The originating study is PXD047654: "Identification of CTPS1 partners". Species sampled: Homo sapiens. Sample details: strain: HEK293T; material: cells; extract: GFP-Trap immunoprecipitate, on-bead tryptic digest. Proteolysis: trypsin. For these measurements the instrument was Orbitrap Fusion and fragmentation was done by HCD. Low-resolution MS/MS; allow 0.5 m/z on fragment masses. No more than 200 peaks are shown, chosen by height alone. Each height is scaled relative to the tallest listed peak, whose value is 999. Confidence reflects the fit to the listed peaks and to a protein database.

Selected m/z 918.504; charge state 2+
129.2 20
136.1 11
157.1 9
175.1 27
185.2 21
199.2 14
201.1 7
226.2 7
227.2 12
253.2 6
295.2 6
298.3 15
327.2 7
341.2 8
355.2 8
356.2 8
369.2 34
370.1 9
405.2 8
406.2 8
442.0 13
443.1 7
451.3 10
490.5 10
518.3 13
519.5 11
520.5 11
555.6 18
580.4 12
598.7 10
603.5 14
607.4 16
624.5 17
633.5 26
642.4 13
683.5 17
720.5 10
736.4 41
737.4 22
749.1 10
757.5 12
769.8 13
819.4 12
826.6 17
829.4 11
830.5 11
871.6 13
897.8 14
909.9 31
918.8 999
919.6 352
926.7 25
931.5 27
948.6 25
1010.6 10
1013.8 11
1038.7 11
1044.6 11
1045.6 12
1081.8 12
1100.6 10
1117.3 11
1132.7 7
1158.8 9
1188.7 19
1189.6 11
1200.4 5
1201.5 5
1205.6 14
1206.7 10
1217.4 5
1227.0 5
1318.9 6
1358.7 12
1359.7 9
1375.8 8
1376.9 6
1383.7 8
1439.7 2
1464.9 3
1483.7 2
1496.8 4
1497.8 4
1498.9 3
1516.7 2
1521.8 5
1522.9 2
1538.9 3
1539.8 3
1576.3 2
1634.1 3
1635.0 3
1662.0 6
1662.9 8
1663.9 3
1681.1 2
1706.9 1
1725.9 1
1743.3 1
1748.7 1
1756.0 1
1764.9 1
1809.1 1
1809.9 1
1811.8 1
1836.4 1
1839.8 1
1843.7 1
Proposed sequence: IALYGLGSIPDERLYR (secure)
Modified residues: none
Chemical formula: C84H134N22O24
Calculated mass: 1834.9941 Da
Bond coverage: 11 of 15
Protein: Double-strand break repair protein MRE11 (MRE11, P49959)
Position in protein: 176-191
Precursor neutral mass: 1834.993 Da
Peaks accounted for:
mz,ion
136.1,imm Y
175.1,y(1)
185.2,b(2)
298.3,b(3)
451.3,y(3)
518.3,b(5)
603.5,y(10)(2+)
607.4,y(4)
736.4,y(5)
737.4,y(5)+i
757.5,b(8)-H2O
769.8,y(13)(2+)
826.6,y(14)(2+)
909.9,prec-H2O(2+)
931.5,y(7)-NH3
948.6,y(7)
1044.6,y(8)-NH3
1100.6,b(11)
1188.7,y(10)-NH3
1189.6,y(10)-NH3+i
1205.6,y(10)
1206.7,y(10)+i
1318.9,y(11)
1358.7,y(12)-NH3
1359.7,y(12)-NH3+i
1375.8,y(12)
1376.9,y(12)+i
1498.9,b(14)
1521.8,y(13)-NH3
1522.9,y(13)-NH3+i
1538.9,y(13)
1539.8,y(13)+i
1662.0,b(15)